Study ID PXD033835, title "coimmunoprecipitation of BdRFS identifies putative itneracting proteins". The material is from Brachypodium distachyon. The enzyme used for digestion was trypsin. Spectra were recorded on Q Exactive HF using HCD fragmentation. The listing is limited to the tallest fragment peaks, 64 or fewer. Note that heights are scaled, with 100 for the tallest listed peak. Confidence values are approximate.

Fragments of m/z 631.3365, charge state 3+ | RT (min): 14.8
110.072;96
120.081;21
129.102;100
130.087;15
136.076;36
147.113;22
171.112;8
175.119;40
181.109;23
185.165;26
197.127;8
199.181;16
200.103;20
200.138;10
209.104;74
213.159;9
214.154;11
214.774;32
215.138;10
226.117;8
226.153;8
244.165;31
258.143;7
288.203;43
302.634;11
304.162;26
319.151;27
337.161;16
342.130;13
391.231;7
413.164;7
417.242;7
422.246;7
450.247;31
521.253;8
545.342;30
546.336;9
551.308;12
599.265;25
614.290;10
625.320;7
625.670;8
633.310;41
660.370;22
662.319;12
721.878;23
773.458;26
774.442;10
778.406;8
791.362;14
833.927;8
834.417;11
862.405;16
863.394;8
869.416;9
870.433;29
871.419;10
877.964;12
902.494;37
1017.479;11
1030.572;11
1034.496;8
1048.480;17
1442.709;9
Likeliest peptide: HAQLPDEAKELDKELR (prob. 0.99)
PTMs: none
Elemental formula: C81H134N24O28
Precursor mass error: +4.1 ppm
Intensity explained: 51%
Backbone bonds with an ion: 14 of 15
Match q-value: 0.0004
Residues whose order the peaks leave open: P5-D6
Ion assignments: 175.119 (y1), 288.203 (y2), 417.242 (y3), 545.342 (y4), 660.370 (y5), 773.458 (y6), 902.494 (y7), 1030.572 (y8), 551.308 (y9++), 721.878 (y12++), 778.406 (y13++), 877.964 (y15++), 209.104 (b2), 337.161 (b3), 450.247 (b4), 662.319 (b6), 791.362 (b7), 862.405 (b8), 833.927 (y14-NH3++), 319.151 (b3-H2O), 181.109 (a2), 625.320 (precursor-H2O+++), 625.670 (precursor-NH3+++), 200.103 (AQ internal), 200.138 (AK internal), 258.143 (KE internal), 342.130 (PDE internal), 413.164 (PDEA internal), 110.072 (H immonium)